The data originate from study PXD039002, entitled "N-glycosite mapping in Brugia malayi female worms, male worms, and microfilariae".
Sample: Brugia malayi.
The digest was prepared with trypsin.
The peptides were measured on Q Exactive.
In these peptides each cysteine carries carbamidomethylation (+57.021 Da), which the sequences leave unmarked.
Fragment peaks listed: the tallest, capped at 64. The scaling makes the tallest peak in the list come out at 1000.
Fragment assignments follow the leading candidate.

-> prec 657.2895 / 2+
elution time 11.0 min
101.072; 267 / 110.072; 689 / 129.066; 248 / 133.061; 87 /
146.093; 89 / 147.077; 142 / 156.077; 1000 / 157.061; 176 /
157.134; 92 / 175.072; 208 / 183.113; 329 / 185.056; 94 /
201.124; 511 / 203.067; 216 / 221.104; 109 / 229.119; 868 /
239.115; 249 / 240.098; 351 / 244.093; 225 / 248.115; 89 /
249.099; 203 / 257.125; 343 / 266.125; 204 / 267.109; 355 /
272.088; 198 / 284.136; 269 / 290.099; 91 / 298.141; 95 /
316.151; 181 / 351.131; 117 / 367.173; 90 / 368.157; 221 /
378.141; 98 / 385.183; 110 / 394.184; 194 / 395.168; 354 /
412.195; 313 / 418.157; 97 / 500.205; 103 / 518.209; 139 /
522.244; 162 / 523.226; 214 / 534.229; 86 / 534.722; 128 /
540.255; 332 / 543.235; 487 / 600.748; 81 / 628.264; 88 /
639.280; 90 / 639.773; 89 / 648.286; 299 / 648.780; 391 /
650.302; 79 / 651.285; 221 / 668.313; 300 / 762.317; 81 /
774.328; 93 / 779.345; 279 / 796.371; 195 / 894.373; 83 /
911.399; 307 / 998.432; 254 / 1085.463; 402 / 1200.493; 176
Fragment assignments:
156.077 y1+ +H
284.136 y2+ +Q
412.195 y3+ +Q
540.255 y4+ +Q
668.313 y5+ +Q
796.371 y6+ +Q
911.399 y7+ +D
998.432 y8+ +S
1085.463 y9+ +S
543.235 y9++
1200.493 y10+ +D
600.748 y10++
229.119 b2+ +LD
316.151 b3+ +S
518.209 b5+ +SD
774.328 b7+ +QQ
266.125 y2-H2O+
267.109 y2-NH3+
394.184 y3-H2O+
395.168 y3-NH3+
522.244 y4-H2O+
523.226 y4-NH3+
651.285 y5-NH3+
779.345 y6-NH3+
894.373 y7-NH3+
534.229 y9-H2O++
534.722 y9-NH3++
298.141 b3-H2O+
500.205 b5-H2O+
628.264 b6-H2O+
201.124 a2+
648.286 precursor-H2O++
648.780 precursor-NH3++
147.077 int. SS-CO
157.061 int. SS-H2O
175.072 int. SS
185.056 int. DS-H2O
203.067 int. DS
244.093 int. DQ
257.125 int. QQ
272.088 int. DSS-H2O
290.099 int. DSS
385.183 int. QQQ
418.157 int. SSDQ
101.072 Imm-Q
110.072 Imm-H
Best candidate: LDSSDQQQQQH
Probability correct: 99%
Calculated mass: 1312.5644 Da
Mass error: +0.1 ppm
Bond coverage: 10 of 10